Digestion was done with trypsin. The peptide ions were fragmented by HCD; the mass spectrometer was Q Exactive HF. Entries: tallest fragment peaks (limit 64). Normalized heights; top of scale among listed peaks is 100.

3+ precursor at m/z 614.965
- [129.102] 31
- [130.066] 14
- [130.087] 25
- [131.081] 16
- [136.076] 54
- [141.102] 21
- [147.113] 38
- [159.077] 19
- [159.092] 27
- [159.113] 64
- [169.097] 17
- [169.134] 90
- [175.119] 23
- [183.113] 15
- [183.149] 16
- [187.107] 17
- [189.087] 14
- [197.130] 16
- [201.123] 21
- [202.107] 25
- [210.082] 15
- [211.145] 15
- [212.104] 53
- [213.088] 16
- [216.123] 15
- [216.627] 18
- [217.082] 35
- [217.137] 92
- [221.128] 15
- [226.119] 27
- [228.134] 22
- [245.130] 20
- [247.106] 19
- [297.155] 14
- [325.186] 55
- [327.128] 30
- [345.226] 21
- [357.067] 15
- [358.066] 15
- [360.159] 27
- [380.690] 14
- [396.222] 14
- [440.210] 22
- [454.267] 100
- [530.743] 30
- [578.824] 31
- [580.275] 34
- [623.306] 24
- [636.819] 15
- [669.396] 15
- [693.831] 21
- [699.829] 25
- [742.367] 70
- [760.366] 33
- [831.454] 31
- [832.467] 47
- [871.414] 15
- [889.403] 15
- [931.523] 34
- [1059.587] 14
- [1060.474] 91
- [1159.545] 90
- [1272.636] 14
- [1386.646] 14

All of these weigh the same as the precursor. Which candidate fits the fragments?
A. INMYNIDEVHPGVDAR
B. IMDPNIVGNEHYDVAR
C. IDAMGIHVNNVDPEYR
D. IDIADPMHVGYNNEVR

Choice B, IMDPNIVGNEHYDVAR.

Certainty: very high, 99%
Ion assignments: 175.119 y1; 345.226 y3; 623.306 y5; 760.366 y6; 380.690 y6++; 889.403 y7; 1060.474 y9; 530.743 y9++; 1159.545 y10; 580.275 y10++; 1272.636 y11; 636.819 y11++; 693.831 y12++; 742.367 y13++; 245.130 b2; 360.159 b3; 871.414 y7-H2O; 217.137 a2; 325.186 int PNI; 327.128 int DPN; 440.210 int DPNI; 136.076 imm(Y)